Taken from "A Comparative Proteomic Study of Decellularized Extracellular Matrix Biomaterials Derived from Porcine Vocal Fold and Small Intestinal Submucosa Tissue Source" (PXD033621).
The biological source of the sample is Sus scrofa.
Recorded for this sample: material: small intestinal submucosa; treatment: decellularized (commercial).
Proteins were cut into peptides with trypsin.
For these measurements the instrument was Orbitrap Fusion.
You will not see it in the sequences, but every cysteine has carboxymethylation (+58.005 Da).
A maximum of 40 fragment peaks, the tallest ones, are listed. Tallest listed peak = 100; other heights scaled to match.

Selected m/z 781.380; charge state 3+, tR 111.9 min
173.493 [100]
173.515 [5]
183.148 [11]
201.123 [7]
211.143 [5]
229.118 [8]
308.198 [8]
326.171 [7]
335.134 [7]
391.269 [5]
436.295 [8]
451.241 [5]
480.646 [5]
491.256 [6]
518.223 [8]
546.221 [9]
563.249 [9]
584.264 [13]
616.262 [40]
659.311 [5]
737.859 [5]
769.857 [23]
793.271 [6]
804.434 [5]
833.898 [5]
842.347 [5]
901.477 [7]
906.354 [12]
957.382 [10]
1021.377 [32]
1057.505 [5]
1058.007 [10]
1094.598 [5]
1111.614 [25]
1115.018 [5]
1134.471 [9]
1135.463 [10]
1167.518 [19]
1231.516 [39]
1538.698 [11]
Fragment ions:
* 183.148 = int. PI-CO
* 201.123 = a2
* 211.143 = int. PI
* 229.118 = b2
* 308.198 = int. PPI
* 326.171 = int. PLD
* 335.134 = int. GNY
* 451.241 = b8 2+
* 491.256 = b9-NH3 2+
* 546.221 = b5-NH3
* 563.249 = b5
* 584.264 = y9-CH4SO 2+
* 616.262 = y9 2+
* 659.311 = b6-NH3
* 737.859 = y12-CH4SO 2+
* 769.857 = y12 2+
* 793.271 = y5
* 804.434 = b7
* 833.898 = y13 2+
* 901.477 = b8
* 906.354 = y6
* 957.382 = y7-CH4SO
* 1021.377 = y7
* 1057.505 = y17 2+
* 1058.007 = y17 2+ isotope
* 1094.598 = b10-NH3
* 1111.614 = b10
* 1115.018 = y18 2+
* 1134.471 = y8
* 1167.518 = y9-CH4SO
* 1231.516 = y9
* 1538.698 = y12
Interpretation: LDGNYLKPPIPLDLM(+31.99)M(+15.99)CFR
How sure: 0.85
PTMs: dioxidation on M15 and oxidation on M16
Monoisotopic mass: 2341.1156 Da
Intensity explained: 72%
Neutral mass: 2341.118 Da
Order not fixed by the main ion series: G3-Y5, P9-I10, M15-R19